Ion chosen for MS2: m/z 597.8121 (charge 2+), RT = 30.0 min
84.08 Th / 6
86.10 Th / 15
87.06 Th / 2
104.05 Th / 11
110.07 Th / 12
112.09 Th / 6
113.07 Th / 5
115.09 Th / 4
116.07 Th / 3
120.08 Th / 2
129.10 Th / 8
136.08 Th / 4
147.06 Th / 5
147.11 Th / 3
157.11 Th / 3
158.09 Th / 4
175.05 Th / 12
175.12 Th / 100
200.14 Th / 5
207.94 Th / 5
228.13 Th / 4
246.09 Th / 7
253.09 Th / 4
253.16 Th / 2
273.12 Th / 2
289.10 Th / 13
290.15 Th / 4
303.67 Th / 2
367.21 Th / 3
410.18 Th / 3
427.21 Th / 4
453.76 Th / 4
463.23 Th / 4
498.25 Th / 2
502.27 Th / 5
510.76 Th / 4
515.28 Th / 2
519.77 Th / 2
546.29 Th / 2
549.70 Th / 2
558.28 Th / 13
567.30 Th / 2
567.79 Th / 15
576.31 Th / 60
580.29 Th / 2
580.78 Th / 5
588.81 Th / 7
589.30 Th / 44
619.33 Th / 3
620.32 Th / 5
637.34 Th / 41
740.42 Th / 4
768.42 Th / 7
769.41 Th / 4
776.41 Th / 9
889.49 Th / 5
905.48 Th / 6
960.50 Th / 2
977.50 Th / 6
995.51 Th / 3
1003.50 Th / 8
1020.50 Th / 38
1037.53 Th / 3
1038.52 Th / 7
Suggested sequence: [Carbamyl]-MNLRPLHDR (90%)
Modifications: carbamylation on the N-terminus
Precursor mass error: +0.7 ppm
Cleavages seen: 6 of 8
Measured neutral mass: 1193.610 Da
Assignments: 86.10 [immonium L/I], 87.06 [immonium N], 104.05 [immonium M], 110.07 [immonium H], 112.09 [immonium R-17], 147.06 [a1], 157.11 [y1-18], 158.09 [y1-17], 175.05 [b1], 175.12 [y1], 200.14 [int NL-28], 228.13 [int NL], 253.09 [int HD], 273.12 [y2-17], 289.10 [b2], 290.15 [y2], 410.18 [y3-17], 427.21 [y3], 453.76 [y7(2+)], 463.23 [int PLHD], 502.27 [y8-17(2+)], 510.76 [b8(2+)], 558.28 [b4], 588.81 [precursor-18(2+)], 589.30 [precursor-17(2+)], 619.33 [y5-18], 620.32 [y5-17], 637.34 [y5], 740.42 [a6], 768.42 [b6], 776.41 [y6-17], 889.49 [y7-17], 905.48 [b7], 1020.50 [b8]

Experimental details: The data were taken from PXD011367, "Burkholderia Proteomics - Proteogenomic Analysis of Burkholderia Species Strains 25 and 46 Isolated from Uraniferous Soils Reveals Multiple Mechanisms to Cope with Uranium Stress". The sample is from Burkholderia sp. H5.7(2011). Sample conditions: strain: SRS-46; genome: SAMN08567954; material: cells; treatment: uranyl nitrate; dose: 1000 µM uranium; time: 1 day; medium: 4 M medium with 0.04% yeast extract. The peptides result from digestion with trypsin. Spectra were acquired on Q Exactive.